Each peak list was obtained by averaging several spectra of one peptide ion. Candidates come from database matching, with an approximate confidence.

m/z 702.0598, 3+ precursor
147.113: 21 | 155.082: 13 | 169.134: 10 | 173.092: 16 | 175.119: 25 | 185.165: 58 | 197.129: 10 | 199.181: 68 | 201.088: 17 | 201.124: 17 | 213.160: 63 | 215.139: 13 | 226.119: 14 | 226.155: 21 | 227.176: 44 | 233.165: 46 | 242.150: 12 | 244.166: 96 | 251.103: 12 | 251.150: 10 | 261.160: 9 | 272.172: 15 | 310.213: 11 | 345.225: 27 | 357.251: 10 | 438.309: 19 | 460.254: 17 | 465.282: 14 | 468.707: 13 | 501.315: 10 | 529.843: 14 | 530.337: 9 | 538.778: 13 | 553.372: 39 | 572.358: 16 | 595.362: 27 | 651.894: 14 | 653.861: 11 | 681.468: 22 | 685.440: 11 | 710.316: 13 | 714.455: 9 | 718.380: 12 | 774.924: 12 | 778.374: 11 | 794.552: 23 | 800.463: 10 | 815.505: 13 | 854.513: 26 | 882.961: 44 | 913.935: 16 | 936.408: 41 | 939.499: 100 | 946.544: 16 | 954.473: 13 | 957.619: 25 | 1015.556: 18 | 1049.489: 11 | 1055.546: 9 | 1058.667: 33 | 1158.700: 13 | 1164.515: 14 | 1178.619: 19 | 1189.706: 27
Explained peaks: {"y1": 175.119, "y2": 272.172, "y4": 501.315, "y5": 572.358, "y6": 685.440, "y7": 800.463, "y9": 1015.556, "y10": 1178.619, "y11++": 653.861, "y12++": 718.380, "y13++": 774.924, "y15++": 882.961, "y16++": 939.499, "b2": 227.176, "a2": 199.181}
Best match: IIISELEKYSQDLATKPR - 0.99
Modified residues: none | Backbone bonds with an ion: 13 of 17 | From protein: GTPase ObgE/CgtA (obgE, P42641) | Position in protein: 261-278 | Species: Escherichia coli | Residues whose order the peaks leave open: S4-E5, S10-Q11, T15-K16

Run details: Organism: Escherichia coli. Fragmentation by HCD.